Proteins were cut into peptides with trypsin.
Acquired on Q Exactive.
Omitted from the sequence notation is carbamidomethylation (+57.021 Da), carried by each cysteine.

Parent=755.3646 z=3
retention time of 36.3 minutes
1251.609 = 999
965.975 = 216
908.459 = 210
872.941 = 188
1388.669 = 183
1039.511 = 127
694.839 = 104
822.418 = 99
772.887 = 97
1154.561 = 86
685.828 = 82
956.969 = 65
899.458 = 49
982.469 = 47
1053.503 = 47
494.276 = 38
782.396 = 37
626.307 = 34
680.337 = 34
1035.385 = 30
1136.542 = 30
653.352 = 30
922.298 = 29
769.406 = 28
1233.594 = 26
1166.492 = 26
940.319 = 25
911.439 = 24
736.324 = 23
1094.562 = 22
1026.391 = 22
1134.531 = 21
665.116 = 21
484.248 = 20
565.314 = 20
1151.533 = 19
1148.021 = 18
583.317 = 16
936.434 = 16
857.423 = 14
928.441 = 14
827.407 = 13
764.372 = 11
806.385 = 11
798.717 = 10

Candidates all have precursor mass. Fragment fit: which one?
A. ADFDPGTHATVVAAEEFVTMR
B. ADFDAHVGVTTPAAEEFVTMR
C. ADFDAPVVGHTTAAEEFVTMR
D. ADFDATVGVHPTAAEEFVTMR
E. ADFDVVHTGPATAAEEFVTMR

D.

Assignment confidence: near certain
Peak assignments:
| m/z | ion |
|---|---|
| 626.307 | y11++ |
| 653.352 | y5 |
| 685.828 | y12-H2O++ |
| 694.839 | y12++ |
| 764.372 | y6-H2O |
| 772.887 | y14++ |
| 782.396 | y6 |
| 822.418 | y15++ |
| 872.941 | y16++ |
| 899.458 | y17-H2O++ |
| 908.459 | y17++ |
| 911.439 | y7 |
| 956.969 | y18-H2O++ |
| 965.975 | y18++ |
| 982.469 | y8 |
| 1039.511 | y19++ |
| 1053.503 | y9 |
| 1136.542 | y10-H2O |
| 1154.561 | y10 |
| 1233.594 | y11-H2O |
| 1251.609 | y11 |
| 1388.669 | y12 |